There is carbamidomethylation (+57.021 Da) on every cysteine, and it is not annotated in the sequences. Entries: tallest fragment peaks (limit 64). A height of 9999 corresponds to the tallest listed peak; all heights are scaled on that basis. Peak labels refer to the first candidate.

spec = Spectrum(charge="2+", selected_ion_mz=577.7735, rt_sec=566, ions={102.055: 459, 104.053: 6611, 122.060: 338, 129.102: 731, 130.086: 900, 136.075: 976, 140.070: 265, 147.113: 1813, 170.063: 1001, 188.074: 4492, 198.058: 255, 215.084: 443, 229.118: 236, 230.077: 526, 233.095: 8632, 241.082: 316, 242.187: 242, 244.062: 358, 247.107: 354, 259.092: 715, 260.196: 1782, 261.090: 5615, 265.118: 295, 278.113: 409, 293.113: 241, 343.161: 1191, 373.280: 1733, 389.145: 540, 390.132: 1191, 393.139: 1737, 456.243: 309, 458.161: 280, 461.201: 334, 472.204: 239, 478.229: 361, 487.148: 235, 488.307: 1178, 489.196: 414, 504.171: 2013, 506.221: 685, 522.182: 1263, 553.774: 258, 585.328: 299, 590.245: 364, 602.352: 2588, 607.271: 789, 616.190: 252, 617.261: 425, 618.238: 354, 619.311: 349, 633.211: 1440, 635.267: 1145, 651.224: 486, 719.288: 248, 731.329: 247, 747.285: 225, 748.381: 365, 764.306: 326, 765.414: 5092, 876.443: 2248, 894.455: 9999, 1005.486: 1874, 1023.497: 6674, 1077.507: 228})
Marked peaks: 147.113 [y1 +K]; 260.196 [y2 +L]; 373.280 [y3 +L]; 488.307 [y4 +D]; 602.352 [y5 +N]; 765.414 [y6 +Y]; 894.455 [y7 +E]; 1023.497 [y8 +E]; 261.090 [b2 +ME]; 390.132 [b3 +E]; 129.102 [y1-18]; 130.086 [y1-17]; 242.187 [y2-18]; 585.328 [y5-17]; 748.381 [y6-17]; 876.443 [y7-18]; 1005.486 [y8-18]; 233.095 [a2]; 229.118 [DL internal]; 230.077 [ND internal]; 241.082 [EE-18 internal]; 259.092 [EE internal]; 265.118 [EY-28 internal]; 278.113 [YN internal]; 293.113 [EY internal]; 343.161 [NDL internal]; 393.139 [YND internal]; 456.243 [NDLL internal]; 506.221 [YNDL internal]; 522.182 [EYND internal]; 102.055 [imm(E)]; 104.053 [imm(M)]; 136.075 [imm(Y)]
Possible sequences:
* MEEYNDLLK, 0.99
Molecular formula: C50H79N11O18S | Calculated monoisotopic mass: 1153.5325 Da | Backbone bonds with an ion: 8 of 8 | Neutral mass: 1153.532 Da

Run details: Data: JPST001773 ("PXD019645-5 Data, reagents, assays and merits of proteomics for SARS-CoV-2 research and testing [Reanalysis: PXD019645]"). The protease here was trypsin. Source instrument: Orbitrap Fusion Lumos.